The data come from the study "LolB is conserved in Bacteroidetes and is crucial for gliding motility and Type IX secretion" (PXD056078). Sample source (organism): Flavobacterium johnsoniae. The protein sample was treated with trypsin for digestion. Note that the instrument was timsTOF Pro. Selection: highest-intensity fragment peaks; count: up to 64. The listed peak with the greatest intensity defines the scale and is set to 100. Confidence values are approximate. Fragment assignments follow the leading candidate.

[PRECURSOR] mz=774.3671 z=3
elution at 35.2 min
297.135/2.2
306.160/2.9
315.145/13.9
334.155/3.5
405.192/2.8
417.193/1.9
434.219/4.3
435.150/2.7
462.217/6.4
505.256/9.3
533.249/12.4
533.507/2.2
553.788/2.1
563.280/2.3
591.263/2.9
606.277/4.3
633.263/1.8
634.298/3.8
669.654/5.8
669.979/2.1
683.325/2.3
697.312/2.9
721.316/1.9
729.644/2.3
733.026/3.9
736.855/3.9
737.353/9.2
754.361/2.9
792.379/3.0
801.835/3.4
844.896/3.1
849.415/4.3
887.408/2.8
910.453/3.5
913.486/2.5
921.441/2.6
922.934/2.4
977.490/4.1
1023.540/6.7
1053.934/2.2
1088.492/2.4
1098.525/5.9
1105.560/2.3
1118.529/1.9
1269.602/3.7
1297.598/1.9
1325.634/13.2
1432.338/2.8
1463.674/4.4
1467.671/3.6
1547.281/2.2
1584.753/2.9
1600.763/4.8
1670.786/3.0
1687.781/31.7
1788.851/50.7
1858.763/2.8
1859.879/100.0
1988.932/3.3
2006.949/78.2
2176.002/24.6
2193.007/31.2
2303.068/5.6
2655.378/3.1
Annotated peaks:
  849.415 y_7
  977.490 y_8 +Q
  1105.560 y_9 +Q
  1325.634 y_11 +GY
  736.855 y_12++ +F
  1600.763 y_13 +Q
  1687.781 y_14 +S
  1788.851 y_15 +T
  2006.949 y_17 +FA
  669.654 y_17+++
  2193.007 y_18 +W
  315.145 b_3 +GAW
  462.217 b_4 +F
  533.249 b_5 +A
  634.298 b_6 +T
  721.316 b_7 +S
  1859.879 b_16
  792.379 y_13-NH3++
  1670.786 y_14-NH3
  1988.932 y_17-H2O
  2176.002 y_18-NH3
  1088.492 y_18-NH3++
  297.135 b_3-H2O
  921.441 b_16-H2O++
  434.219 a_4
  505.256 a_5
  306.160 internal-WF-CO
  334.155 internal-WF
  405.192 internal-AWF
Putative IDs:
1. GAWFATSQFGYQQTK[Carbamidomethyl]TADEK, 55%
2. GAWFATSQFGYQQTKTAD[Carbamidomethyl]EK, 5%
Localization is not certain.
Measured neutral mass: 2320.079 Da